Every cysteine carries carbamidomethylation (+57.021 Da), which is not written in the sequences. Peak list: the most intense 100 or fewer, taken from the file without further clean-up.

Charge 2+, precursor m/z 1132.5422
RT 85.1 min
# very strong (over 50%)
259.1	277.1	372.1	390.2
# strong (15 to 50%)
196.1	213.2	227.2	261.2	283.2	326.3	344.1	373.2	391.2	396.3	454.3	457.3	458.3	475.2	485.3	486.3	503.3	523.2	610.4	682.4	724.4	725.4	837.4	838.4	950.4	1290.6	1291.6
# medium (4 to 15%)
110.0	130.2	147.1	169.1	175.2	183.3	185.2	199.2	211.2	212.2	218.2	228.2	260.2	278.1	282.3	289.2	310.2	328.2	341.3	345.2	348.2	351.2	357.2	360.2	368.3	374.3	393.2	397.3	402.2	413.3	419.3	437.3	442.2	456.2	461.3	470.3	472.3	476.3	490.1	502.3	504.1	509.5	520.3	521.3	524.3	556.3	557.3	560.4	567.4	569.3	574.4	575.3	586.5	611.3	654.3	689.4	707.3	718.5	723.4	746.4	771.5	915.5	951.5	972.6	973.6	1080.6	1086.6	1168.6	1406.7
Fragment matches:
y1 +K	147.1
y2 +A	218.2
y3 +A	289.2
y5 +M[Oxidation]S	523.2
y6 +S	610.4
y7 +N	724.4
y8 +L	837.4
y9 +L	950.4
y12 +PNE	1290.6
b2 +EM[Oxidation]	277.1
b3 +L	390.2
b4 +I	503.3
b5 +A	574.4
b6 +D	689.4
b7 +G	746.4
y7-NH3	707.3
b2-H2O	259.1
b3-H2O	372.1
b4-H2O	485.3
b5-H2O	556.3
b11-NH3	1168.6
a4	475.2
b3-H2O isotope	373.2
b3 isotope	391.2
y6 isotope	611.3
y7 isotope	725.4
ID: EM[Oxidation]LIADGIDPNELLNSM[Oxidation]SAAK 99%
Modified residues: oxidation on M2 and oxidation on M17 | Calculated monoisotopic mass: 2263.0712 Da | Precursor mass error: -0.6 ppm | Explained intensity: 44% | Precursor neutral mass: 2263.070 Da | Stretches of unproven order: E1-M2, I8-D9, P10-E12, M17-S18

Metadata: The protease here was trypsin. Which instrument? Orbitrap Fusion Lumos. MS2 resolution: low (0.5 m/z tolerance).